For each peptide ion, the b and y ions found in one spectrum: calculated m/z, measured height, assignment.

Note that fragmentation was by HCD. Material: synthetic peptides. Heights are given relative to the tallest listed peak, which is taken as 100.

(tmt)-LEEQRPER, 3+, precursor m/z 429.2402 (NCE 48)
175.119 100 y_1
201.111 10 y_3++
304.162 23 y_2
343.191 11 y_5++
343.254 67 b_1
401.214 90 y_3
407.712 3 y_6++
472.297 64 b_2
601.339 14 b_3
729.398 7 b_4

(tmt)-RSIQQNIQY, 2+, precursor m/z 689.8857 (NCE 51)
182.081 49 y_1
357.727 60 b_4++
386.271 45 b_1
421.756 39 b_5++
473.303 29 b_2
478.777 27 b_6++
586.387 77 b_3
714.446 100 b_4
842.505 36 b_5
956.547 45 b_6

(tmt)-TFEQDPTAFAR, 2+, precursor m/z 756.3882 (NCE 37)
175.119 25 y_1
246.156 4 y_2
331.218 17 b_1
393.224 3 y_3
464.262 4 y_4
478.286 9 b_2
565.309 1 y_5
607.329 14 b_3
662.362 100 y_6
735.387 8 b_4
777.389 2 y_7
850.414 40 b_5
905.448 3 y_8
1034.490 2 y_9
1048.515 2 b_7
1119.552 2 b_8
1181.559 3 y_10
1337.657 2 b_10

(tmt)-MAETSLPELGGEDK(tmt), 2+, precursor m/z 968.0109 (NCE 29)
361.211 17 b_1
376.276 67 y_1
561.290 33 b_3
662.338 17 b_4
734.388 17 y_5
749.370 33 b_5
847.472 17 y_6
862.454 100 b_6
1073.568 100 y_8

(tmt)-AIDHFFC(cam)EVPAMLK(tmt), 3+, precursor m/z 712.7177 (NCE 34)
333.692 33 b_4++
376.276 19 y_1
394.749 12 y_5++
407.226 36 b_5++
414.291 2 b_2
444.283 1 y_6++
480.761 23 b_6++
489.360 17 y_2
529.318 17 b_3
560.776 24 b_7++
620.400 19 y_3
625.297 64 b_8++
666.377 24 b_4
674.831 14 b_9++
691.437 13 y_4
788.490 100 y_5
813.446 13 b_5
887.559 6 y_6
960.514 7 b_6
1016.601 3 y_7
1176.632 2 y_8
1249.587 5 b_8
1323.700 2 y_9
1348.656 4 b_9

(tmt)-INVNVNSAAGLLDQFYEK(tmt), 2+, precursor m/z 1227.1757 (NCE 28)
343.254 50 b_1
376.276 100 y_1
457.297 21 b_2
505.318 21 y_2
556.366 43 b_3
668.382 29 y_3
670.409 50 b_4
769.477 64 b_5
815.450 21 y_4
883.520 29 b_6
943.509 100 y_5
970.552 29 b_7
1041.589 50 b_8
1058.536 43 y_6
1112.626 50 b_9
1171.620 29 y_7
1282.732 21 b_11
1341.725 64 y_9
1412.762 43 y_10
1483.799 21 y_11
1510.843 64 b_13
1684.874 36 y_13

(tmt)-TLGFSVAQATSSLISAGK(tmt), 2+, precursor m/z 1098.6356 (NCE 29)
331.218 36 b_1
376.276 35 y_1
433.297 59 y_2
444.302 40 b_2
501.323 29 b_3
504.334 35 y_3
591.366 100 y_4
648.392 49 b_4
704.450 40 y_5
735.424 53 b_5
817.534 19 y_6
834.492 73 b_6
904.567 29 y_7
905.529 65 b_7
933.530 4 y_17++
991.599 38 y_8
1033.588 60 b_8
1092.646 58 y_9
1104.625 50 b_9
1163.683 66 y_10
1205.673 23 b_10
1291.742 49 y_11
1292.705 26 b_11
1362.779 86 y_12
1379.737 13 b_12
1461.847 27 y_13
1492.821 23 b_13
1548.879 37 y_14
1605.905 41 b_14
1692.937 12 b_15
1695.948 10 y_15
1752.969 31 y_16
1763.974 7 b_16
1820.996 6 b_17
1866.053 11 y_17

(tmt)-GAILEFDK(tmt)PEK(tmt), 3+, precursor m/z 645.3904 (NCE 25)
287.192 1 b_1
358.229 2 b_2
376.276 3 y_1
471.313 3 b_3
480.318 100 y_4++
537.832 2 y_5++
584.397 2 b_4
602.371 12 y_3
611.366 14 y_6++
666.900 19 b_8++
675.887 3 y_7++
713.440 8 b_5
732.429 5 y_8++
779.948 5 b_10++
788.971 5 y_9++
824.490 2 y_10++
860.508 2 b_6
975.535 46 b_7

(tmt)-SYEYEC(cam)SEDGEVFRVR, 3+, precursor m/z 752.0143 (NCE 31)
175.119 20 y_1
274.187 4 y_2
317.202 5 b_1
338.716 10 y_5++
431.748 100 y_7++
480.266 4 b_2
489.262 15 y_8++
577.357 2 y_4
597.299 3 y_10++
609.308 18 b_3
676.425 3 y_5
677.314 13 y_11++
772.371 15 b_4
823.367 8 y_13++
862.489 7 y_7
887.889 2 y_14++
901.414 23 b_5
969.420 4 y_15++
990.928 9 b_14++
1040.462 12 b_15++
1061.445 7 b_6
1148.477 4 b_7
1277.519 5 b_8
1392.546 32 b_9
1578.610 3 b_11

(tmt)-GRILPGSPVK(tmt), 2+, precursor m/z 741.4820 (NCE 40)
287.192 8 b_1
376.276 100 y_1
407.255 3 y_6++
443.293 48 b_2
455.787 4 b_7++
475.344 6 y_2
504.314 7 b_8++
553.848 2 b_9++
556.377 15 b_3
572.397 55 y_3
659.429 13 y_4
669.461 21 b_4
716.450 11 y_5
813.503 92 y_6
823.535 8 b_6
910.567 12 b_7
926.587 19 y_7
1007.620 3 b_8
1039.671 6 y_8
1106.688 13 b_9

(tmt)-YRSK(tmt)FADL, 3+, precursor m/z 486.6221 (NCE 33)
132.102 67 y_1
247.129 100 y_2
275.171 67 b_2++

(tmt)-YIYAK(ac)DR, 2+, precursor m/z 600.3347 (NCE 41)
175.119 100 y_1
290.146 13 y_2
393.234 55 b_1
460.251 4 y_3
506.318 40 b_2
531.289 8 y_4
669.381 33 b_3
694.352 14 y_5
740.418 17 b_4
807.436 16 y_6
1025.551 11 b_6

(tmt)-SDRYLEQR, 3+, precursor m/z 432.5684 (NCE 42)
175.119 100 y_1
294.669 58 b_3++
303.178 99 y_2
317.202 20 b_1
376.200 18 b_4++
432.220 85 y_3
432.742 46 b_5++
490.251 7 y_7++
497.264 19 b_6++
545.304 50 y_4
561.293 12 b_7++
588.330 3 b_3
708.367 28 y_5